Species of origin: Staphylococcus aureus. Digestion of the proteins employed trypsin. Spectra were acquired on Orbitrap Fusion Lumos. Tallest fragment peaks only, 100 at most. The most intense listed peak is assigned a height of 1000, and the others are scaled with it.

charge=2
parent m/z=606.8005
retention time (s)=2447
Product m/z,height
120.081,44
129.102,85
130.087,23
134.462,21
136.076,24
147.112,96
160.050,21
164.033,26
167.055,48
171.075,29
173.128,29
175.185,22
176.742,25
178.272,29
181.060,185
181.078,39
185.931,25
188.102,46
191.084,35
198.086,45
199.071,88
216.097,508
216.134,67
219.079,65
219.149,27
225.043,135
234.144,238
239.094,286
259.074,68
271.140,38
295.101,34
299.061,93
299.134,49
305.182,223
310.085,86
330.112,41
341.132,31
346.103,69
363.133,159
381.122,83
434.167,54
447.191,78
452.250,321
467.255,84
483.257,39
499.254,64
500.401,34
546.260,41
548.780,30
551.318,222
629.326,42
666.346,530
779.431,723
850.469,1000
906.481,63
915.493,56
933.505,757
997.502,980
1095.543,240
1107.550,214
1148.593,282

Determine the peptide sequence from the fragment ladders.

Precursor record: m/z 606.8005 | charge 2+ | neutral mass 1211.586 Da.

Take water plus a proton (19.018) as the start and read the y series from the C-terminus:
y1 147.112: +128.094 = K
y2 234.144: +87.032 = S
y3 305.182: +71.038 = A
y4 452.250: +147.068 = F
y5 551.318: +99.068 = V
y6 666.346: +115.028 = D
y7 779.431: +113.085 = L/I
y8 850.469: +71.038 = A
y9 997.502: +147.033 = M(+15.99)
Going from the last y ion to the whole peptide (MH+): 215.09 = maybe N + T, or Q + S; order not shown

b ions read from the N-terminal end; the starting point is a proton (1.007):
b2 216.097: +215.090 = maybe N + T, or Q + S; order not shown
b3 363.133: +147.036 = M(+15.99)
b4 434.167: +71.034 = A

From these steps alone: [gap 215.090]M(ox)ALDVFASK. Any L could be I.

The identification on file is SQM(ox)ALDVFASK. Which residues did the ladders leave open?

Gap 215.090 -> SQ (215.091)
Peptide mass: 1211.586 Da (calculated).

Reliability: almost certain
Labelled peaks: 850.47 [y(8)], 997.50 [y(9)], 933.51 [y(9)-64], 779.43 [y(7)], 666.35 [y(6)], 216.10 [b(2)], 452.25 [y(4)], 234.14 [y(2)], 305.18 [y(3)], 551.32 [y(5)], 1107.55 [y(10)-18], 363.13 [b(3)], 147.11 [y(1)], 199.07 [b(2)-17], 129.10 [y(1)-18], 467.26 [y(9)-64^2], 447.19 [M(ox)ALD internal], 346.10 [b(3)-17], 216.13 [y(2)-18], 219.08 [M(ox)A internal], 499.25 [y(9)^2], 434.17 [b(4)], 299.13 [b(3)-64], 188.10 [a(2)], 198.09 [b(2)-18], 120.08 [imm F], 483.26 [b(5)-64], 191.08 [M(ox)A-28 internal], 130.09 [y(1)-17]